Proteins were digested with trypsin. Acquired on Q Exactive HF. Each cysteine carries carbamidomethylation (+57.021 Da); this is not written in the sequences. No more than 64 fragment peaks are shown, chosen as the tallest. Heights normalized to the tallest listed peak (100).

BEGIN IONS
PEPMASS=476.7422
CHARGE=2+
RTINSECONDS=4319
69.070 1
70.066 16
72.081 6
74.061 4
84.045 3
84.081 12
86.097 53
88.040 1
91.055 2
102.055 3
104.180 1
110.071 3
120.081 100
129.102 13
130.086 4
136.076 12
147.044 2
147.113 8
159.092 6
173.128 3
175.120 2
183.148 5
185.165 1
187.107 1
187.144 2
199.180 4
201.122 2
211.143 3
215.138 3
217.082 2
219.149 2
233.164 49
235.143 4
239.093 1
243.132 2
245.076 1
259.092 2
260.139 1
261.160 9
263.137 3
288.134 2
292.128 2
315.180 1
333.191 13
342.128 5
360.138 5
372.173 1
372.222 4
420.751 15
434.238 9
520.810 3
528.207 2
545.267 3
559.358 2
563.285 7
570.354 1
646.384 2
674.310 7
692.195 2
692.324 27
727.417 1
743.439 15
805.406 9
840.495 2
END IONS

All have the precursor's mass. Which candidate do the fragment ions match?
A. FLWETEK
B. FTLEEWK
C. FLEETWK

Which one? C, FLEETWK. Tally of matched b and y ions: 4 for A, 3 for B and 7 for C.

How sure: 99%
Annotated peaks: Imm-F = 120.081, Imm-L/I = 86.097, a2 = 233.164, y5 = 692.324, y2 = 333.191, y1-H2O = 129.102, Imm-K-NH3 = 84.081, y3 = 434.238, y6 = 805.406, b2 = 261.160, y1 = 147.113, y4 = 563.285, y5-H2O = 674.310, Imm-W = 159.092, internal EET-H2O = 342.128, internal EET = 360.138, y1-NH3 = 130.086, Imm-T = 74.061, Imm-E-H2O = 84.045, Imm-E = 102.055, internal LE-CO = 215.138, y4-H2O = 545.267, internal LE = 243.132, internal TW = 288.134, internal EE = 259.092, internal TW-CO = 260.139, internal LEE = 372.173, y2-H2O = 315.180